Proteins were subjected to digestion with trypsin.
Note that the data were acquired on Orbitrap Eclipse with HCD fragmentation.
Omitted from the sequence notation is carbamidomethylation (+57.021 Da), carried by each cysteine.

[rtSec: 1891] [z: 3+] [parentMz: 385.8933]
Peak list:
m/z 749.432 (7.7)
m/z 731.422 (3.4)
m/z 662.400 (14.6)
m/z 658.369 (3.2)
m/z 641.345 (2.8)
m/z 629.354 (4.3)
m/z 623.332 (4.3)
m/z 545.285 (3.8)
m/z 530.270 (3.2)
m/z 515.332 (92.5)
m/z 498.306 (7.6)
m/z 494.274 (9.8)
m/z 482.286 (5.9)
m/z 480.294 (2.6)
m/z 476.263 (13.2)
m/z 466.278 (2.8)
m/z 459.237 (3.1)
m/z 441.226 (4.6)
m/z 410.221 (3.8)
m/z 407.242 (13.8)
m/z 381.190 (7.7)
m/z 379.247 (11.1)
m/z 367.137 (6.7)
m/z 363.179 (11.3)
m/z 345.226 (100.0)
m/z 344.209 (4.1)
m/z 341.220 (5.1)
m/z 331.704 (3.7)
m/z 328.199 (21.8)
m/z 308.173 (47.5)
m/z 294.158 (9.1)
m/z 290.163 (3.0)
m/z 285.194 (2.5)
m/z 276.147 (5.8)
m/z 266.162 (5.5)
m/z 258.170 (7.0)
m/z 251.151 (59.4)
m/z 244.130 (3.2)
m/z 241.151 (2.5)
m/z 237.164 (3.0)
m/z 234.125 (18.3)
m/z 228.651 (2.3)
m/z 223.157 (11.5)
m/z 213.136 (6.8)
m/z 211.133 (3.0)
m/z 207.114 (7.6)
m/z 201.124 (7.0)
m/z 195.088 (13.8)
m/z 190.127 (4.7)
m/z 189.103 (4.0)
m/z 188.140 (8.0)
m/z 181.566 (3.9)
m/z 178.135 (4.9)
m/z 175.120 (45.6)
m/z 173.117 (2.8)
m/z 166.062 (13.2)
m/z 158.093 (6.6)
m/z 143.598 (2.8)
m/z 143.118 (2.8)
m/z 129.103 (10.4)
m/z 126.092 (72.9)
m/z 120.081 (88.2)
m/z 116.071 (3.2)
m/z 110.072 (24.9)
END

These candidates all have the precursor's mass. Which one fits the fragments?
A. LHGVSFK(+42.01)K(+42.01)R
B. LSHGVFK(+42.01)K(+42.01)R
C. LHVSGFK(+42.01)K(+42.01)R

A, which is LHGVSFK(+42.01)K(+42.01)R. Counting the matched b and y ions gives 13 for A, 10 for B and 10 for C.

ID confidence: probable, 90%
What each peak is: 110.07 (immonium H); 120.08 (immonium F); 126.09 (immonium K(ac)-NH3); 143.12 (immonium K(ac)); 158.09 (y1-NH3); 173.12 (y2++); 175.12 (y1); 195.09 (HG internal); 223.16 (a2); 244.13 (GVS internal); 251.15 (b2); 258.17 (y3++); 290.16 (b3-H2O); 294.16 (HGV internal); 308.17 (b3); 328.20 (y2-NH3); 331.70 (y4++); 341.22 (K(+42.01)K(+42.01) internal); 345.23 (y2); 379.25 (a4); 381.19 (HGVS internal); 407.24 (b4); 466.28 (a5); 476.26 (b5-H2O); 494.27 (b5); 498.31 (y3-NH3); 515.33 (y3); 623.33 (b6-H2O); 641.35 (b6); 662.40 (y4); 731.42 (y5-H2O); 749.43 (y5)